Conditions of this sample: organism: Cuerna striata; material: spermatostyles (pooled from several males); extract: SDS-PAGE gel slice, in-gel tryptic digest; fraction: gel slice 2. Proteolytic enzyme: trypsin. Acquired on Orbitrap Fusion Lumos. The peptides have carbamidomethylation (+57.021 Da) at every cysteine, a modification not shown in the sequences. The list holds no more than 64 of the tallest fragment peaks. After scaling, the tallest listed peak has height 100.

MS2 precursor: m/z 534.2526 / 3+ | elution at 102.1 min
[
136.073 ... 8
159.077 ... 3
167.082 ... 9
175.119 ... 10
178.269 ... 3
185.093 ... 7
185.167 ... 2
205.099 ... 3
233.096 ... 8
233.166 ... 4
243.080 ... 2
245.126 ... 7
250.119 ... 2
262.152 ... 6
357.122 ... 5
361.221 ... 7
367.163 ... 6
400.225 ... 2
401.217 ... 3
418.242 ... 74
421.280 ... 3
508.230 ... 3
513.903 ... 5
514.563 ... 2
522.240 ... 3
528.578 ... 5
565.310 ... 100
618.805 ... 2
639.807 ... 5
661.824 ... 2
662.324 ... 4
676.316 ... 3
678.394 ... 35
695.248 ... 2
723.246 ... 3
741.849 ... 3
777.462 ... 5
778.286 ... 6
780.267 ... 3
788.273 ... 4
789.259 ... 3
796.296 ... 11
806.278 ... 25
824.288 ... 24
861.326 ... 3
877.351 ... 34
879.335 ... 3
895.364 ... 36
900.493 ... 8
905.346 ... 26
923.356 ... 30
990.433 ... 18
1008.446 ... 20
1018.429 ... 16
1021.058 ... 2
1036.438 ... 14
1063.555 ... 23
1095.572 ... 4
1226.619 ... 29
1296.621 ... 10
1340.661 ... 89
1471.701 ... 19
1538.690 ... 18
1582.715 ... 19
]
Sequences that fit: unassigned
Measured neutral mass: 1599.736 Da